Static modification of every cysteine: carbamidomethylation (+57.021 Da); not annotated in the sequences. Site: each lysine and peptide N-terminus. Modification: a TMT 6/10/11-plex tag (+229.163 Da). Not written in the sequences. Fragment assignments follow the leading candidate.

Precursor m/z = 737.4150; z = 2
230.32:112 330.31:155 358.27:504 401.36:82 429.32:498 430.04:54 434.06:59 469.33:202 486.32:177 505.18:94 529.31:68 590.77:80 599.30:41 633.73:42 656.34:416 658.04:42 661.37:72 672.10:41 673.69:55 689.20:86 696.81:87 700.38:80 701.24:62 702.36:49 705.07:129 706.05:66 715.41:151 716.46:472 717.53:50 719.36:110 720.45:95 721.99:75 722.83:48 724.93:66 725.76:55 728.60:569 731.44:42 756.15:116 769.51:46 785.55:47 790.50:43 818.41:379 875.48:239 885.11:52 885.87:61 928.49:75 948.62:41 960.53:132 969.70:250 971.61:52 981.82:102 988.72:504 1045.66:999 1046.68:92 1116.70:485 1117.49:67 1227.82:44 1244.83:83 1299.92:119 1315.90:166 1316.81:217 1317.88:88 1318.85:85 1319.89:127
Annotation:
ion	m/z
a_1	330.31
b_1	358.27
a_2	401.36
b_2	429.32
y_4-NH3	469.33
y_4	486.32
y_5	599.30
y_6	656.34
a_4	661.37
b_4	689.20
prec-H2O^2+	728.60
y_7	785.55
a_5	790.50
b_5	818.41
b_6	875.48
y_8	948.62
a_7	960.53
b_7-NH3	971.61
b_7	988.72
y_9	1045.66
y_9 isotope	1046.68
y_10	1116.70
b_10	1299.92
Best candidate: QAPYEGIPTIR, almost certain, 99%
PTMs: only the fixed ones | Chemical formula: C64[13C]4H109N16[15N]O19 | Mass error: -2.4 ppm | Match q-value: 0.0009 | Protein's organism: Paratrimastix pyriformis | Observed mass: 1472.815 Da

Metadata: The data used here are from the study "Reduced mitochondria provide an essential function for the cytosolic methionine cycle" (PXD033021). Sample origin: Paratrimastix pyriformis. Proteins were proteolysed with trypsin. The peptide ions were fragmented by CID; the mass spectrometer was Orbitrap Fusion. Fragments were measured at unit resolution, so match them within 0.5 m/z.